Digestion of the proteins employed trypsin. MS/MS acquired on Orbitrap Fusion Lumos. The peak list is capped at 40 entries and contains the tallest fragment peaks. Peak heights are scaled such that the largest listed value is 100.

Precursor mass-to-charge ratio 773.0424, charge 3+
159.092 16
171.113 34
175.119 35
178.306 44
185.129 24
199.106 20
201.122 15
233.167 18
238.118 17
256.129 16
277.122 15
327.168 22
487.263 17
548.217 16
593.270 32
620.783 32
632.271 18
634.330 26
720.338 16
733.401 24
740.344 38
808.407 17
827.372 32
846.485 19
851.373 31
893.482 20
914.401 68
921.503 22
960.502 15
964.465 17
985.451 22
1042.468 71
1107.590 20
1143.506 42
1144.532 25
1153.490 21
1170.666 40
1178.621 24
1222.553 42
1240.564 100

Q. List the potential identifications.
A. LAMQEFMLLPTGASSFSEAMR
How sure: 99%

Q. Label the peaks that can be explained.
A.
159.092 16 n/a
171.113 34 internal PT-CO
175.119 35 y1
178.306 44 n/a
185.129 24 b2
199.106 20 internal PT
201.122 15 n/a
233.167 18 n/a
238.118 17 internal PTG-H2O
256.129 16 internal PTG
277.122 15 n/a
327.168 22 internal PTGA
487.263 17 n/a
548.217 16 n/a
593.270 32 y5
620.783 32 y12^2+
632.271 18 n/a
634.330 26 n/a
720.338 16 b6
733.401 24 n/a
740.344 38 y6
808.407 17 n/a
827.372 32 y7
846.485 19 n/a
851.373 31 b7
893.482 20 n/a
914.401 68 y8
921.503 22 n/a
960.502 15 n/a
964.465 17 b8
985.451 22 y9
1042.468 71 y10
1107.590 20 n/a
1143.506 42 y11
1144.532 25 n/a
1153.490 21 n/a
1170.666 40 n/a
1178.621 24 n/a
1222.553 42 y12-H2O
1240.564 100 y12

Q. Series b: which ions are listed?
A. b2, b6, b7 and b8.

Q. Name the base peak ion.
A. At m/z 1240.564 the ion is y12, which denotes the last 12 residues (PTGASSFSEAMR), charge 1+.

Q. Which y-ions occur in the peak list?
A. y1, y5, y6, y7, y8, y9, y10, y11 and y12.

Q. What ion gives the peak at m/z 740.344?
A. That's y6 at m/z 740.344, in other words the last 6 residues (FSEAMR), charge 1+.